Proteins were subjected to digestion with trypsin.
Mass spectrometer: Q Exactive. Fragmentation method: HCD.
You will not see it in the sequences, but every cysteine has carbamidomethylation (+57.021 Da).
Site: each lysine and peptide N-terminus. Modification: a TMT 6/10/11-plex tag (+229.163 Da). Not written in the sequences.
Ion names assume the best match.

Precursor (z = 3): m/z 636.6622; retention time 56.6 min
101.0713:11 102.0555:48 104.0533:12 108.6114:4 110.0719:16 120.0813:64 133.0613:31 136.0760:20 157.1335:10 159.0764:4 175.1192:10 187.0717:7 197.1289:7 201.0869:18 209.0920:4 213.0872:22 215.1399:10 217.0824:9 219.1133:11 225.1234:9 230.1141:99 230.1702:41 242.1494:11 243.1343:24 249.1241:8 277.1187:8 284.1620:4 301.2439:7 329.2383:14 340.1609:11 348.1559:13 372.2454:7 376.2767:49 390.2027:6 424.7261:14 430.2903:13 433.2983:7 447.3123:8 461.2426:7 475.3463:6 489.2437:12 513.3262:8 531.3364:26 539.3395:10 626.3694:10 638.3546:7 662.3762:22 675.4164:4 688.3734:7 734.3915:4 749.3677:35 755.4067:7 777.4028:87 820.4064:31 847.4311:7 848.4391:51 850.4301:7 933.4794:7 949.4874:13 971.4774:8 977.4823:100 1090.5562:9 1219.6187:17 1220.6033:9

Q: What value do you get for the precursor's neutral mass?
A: Result 1906.965 Da; calc: (m/z − 1.00728) × 3.

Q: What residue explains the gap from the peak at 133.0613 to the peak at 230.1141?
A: They sit 97.0528 apart, and that matches proline (P) (residue mass 97.0528).

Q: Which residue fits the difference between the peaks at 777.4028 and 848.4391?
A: The gap comes to 71.0363. The residue that fits is alanine (A), residue mass 71.0371.

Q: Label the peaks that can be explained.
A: 977.48 = b7; 230.11 = y2; 777.40 = b5; 120.08 = imm(F); 848.44 = b6; 102.06 = imm(E); 230.17 = whole tag; 133.06 = y1; 531.34 = b3; 243.13 = internal EL; 213.09 = y2-NH3; 662.38 = b4; 201.09 = internal AE; 1219.62 = b9; 329.24 = b1; 348.16 = internal EFA; 949.49 = a7; 430.29 = b2; 104.05 = imm(M); 242.15 = internal IQ; 340.16 = y3-H2O; 219.11 = internal FA; 101.07 = imm(Q); 215.14 = internal EL-CO; 1090.56 = b8; 225.12 = internal EL-H2O; 249.12 = internal EF-CO; 277.12 = internal EF; 513.33 = b3-H2O; 461.24 = internal LEFA; 187.07 = internal DA; 301.24 = a1; 390.20 = internal LEF; 159.08 = internal DA-CO

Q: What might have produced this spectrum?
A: VTTMDAELEFAIQPN (very strong)

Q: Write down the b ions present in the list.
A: b1, b2, b3, b4, b5, b6, b7, b8 and b9.